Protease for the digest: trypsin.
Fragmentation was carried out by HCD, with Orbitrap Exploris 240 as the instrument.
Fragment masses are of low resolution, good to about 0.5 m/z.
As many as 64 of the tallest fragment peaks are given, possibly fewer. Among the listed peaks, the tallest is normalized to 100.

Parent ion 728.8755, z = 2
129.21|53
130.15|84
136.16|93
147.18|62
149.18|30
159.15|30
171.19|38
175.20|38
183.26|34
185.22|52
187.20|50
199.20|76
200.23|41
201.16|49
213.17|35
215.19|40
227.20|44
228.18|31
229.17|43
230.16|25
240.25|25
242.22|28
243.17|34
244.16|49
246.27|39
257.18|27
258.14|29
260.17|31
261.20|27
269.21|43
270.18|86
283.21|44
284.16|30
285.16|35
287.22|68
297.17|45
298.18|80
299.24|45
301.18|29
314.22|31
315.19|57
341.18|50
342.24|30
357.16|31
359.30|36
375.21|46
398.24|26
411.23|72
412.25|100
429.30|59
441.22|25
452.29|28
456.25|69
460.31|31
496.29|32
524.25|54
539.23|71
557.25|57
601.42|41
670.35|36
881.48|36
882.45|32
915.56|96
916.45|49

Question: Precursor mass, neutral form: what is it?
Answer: 1455.736 Da, which is the difference m/z − 1.00728 multiplied by 2.

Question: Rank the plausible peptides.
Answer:
1. QWNIPDQDTIVK, probability 99%

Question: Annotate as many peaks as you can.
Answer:
y8 915.56
b3-H2O 411.23
a2 287.22
y1 147.18
b3 429.30
b2 315.19
y8 isotope 916.45
b2-H2O 297.17
y2 246.27
y3 359.30
y4 460.31
immonium W 159.15

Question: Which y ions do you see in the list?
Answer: y1, y2, y3, y4 and y8.

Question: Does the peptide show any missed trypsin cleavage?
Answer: Zero missed sites.

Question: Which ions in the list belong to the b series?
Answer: b2 and b3.